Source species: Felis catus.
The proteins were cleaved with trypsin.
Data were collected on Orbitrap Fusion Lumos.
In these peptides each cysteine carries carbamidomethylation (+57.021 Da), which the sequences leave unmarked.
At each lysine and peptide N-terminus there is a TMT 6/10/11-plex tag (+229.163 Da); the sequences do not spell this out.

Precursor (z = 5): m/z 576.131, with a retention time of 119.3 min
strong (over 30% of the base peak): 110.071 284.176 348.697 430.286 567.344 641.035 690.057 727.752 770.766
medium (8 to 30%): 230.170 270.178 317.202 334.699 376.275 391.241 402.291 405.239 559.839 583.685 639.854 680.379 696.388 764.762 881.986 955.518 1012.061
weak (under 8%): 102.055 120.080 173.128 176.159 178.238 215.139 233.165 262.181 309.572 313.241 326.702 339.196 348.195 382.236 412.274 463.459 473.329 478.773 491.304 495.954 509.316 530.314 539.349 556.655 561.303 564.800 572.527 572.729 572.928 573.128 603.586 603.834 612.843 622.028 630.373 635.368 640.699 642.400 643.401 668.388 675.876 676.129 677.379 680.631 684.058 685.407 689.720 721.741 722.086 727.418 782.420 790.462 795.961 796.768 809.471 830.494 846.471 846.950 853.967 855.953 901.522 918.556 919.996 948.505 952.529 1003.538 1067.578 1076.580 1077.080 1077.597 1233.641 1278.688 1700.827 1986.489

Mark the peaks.
y14+++: 690.057
b4++: 348.697
y13+++: 641.035
b2: 430.286
y15+++: 727.752
b3++: 284.176
Imm-H: 110.071
y16+++: 770.766
b3: 567.344
y11+++: 583.685
b4: 696.388
tag ion: 230.170
b5++: 405.239
y9++: 639.854
b1: 317.202
y1: 376.275
y8++: 559.839
a2: 402.291
Imm-F: 120.080
y12+++: 622.028
a3: 539.349
prec-H2O^5: 572.527
Imm-E: 102.055
b9+++: 495.954
internal GDK: 530.314
prec-NH3^5: 572.729
b14+++: 677.379
y6-NH3: 901.522
y2: 491.304
y3-NH3: 630.373
internal GDKL: 643.401
prec-NH3^5 isotope: 572.928
y7++: 509.316
b2-H2O: 412.274
b5: 809.471
y5-NH3: 830.494
y6: 918.556
prec-NH3^5 2nd isotope: 573.128
b6++: 478.773
y13-NH3++: 952.529
b8++: 564.800
a4: 668.388

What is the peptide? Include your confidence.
{"SLHELFGDKLCTVASLRDK": "99%"}

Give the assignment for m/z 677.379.
m/z 677.379, ion b14+++, the first 14 residues (SLHELFGDKLCTVA), charge 3+.